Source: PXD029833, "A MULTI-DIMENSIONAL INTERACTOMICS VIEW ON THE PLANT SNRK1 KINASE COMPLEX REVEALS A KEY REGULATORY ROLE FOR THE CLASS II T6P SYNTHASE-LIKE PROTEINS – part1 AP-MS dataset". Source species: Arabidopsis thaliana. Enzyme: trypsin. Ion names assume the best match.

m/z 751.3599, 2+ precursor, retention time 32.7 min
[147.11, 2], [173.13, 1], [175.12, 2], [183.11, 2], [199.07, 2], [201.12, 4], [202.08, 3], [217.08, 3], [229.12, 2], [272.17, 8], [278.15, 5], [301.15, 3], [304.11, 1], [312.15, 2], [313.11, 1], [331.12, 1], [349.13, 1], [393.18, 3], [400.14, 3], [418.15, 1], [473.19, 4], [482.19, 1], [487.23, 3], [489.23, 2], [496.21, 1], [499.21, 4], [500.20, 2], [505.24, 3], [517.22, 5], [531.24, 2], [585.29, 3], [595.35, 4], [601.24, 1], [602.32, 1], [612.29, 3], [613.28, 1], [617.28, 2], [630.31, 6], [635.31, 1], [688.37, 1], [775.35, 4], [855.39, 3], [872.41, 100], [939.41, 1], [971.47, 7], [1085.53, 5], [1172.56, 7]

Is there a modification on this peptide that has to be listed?
None to report.

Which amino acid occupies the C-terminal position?
Arginine, i.e. R.

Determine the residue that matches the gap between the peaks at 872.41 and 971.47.
Gap 99.06: valine (V), residue mass 99.07.

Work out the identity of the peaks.
175.12: y1; 272.17: y2; 617.28: y5; 775.35: y7; 872.41: y8; 971.47: y9; 1085.53: y10; 1172.56: y11; 201.12: b2; 531.24: b5; 630.31: b6; 855.39: y8-NH3; 183.11: b2-H2O; 312.15: b3-H2O; 612.29: b6-H2O; 613.28: b6-NH3; 173.13: a2; 602.32: a6; 199.07: int. SE-H2O; 202.08: int. SN; 217.08: int. SE; 301.15: int. SNV; 304.11: int. SES; 313.11: int. ESN-H2O; 331.12: int. ESN; 418.15: int. SESN; 601.24: int. PGTSEE

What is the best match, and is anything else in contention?
- ISESNVPGTSEEPR	confident